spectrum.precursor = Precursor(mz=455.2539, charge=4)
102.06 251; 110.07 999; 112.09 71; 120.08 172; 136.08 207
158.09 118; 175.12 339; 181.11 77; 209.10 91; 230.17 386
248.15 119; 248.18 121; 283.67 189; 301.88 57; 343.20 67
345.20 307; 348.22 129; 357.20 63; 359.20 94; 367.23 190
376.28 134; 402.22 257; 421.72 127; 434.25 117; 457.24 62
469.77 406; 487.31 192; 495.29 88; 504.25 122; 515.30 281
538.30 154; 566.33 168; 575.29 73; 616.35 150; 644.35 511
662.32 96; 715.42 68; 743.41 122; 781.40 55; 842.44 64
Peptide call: (tmt)-DGIEVHAGDK(tmt)YR, almost certain
Mods: a TMT 6/10/11-plex tag on the N-terminus and a TMT 6/10/11-plex tag on K10; Molecular formula: C74[13C]8H130N20[15N]2O24; Theoretical neutral mass: 1816.9837 Da; Intensity explained: 73%; Precursor neutral mass: 1816.986 Da; Residues whose order the peaks leave open: G8-D9, K10-Y11
Peak labels:
ion	m/z
y1	175.12
y3^2	348.22
y5^2	434.25
y6^2	469.77
y7^2	538.30
y7^3	359.20
b1	345.20
b2	402.22
b3	515.30
b4	644.35
b5	743.41
y1-NH3	158.09
a3	487.31
a4	616.35
a5	715.42
internal-HA-CO	181.11
internal-HA	209.10
Imm-E	102.06
Imm-H	110.07
Imm-R-NH3	112.09
Imm-Y	136.08
whole tag	230.17

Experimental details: The specimen is from Mus musculus. Hearts lysed with or without subcellular fractionation, reduced (TCEP), alkylated (CAM), methanol/chloroform precipitated, trypsin digested, TMT 10-plex labelled (adult) or label-free (e9.5), StageTip or high-pH reversed-phase fractionated into 10 fractions, LC-MS/MS on Q Exactive HF. Conditions of this sample: material: heart; mixed conditions: sexes and strains or genotypes in one TMT set; fraction: 3. Digestion protease: trypsin. Fragmentation by HCD; spectra measured on Q Exactive HF.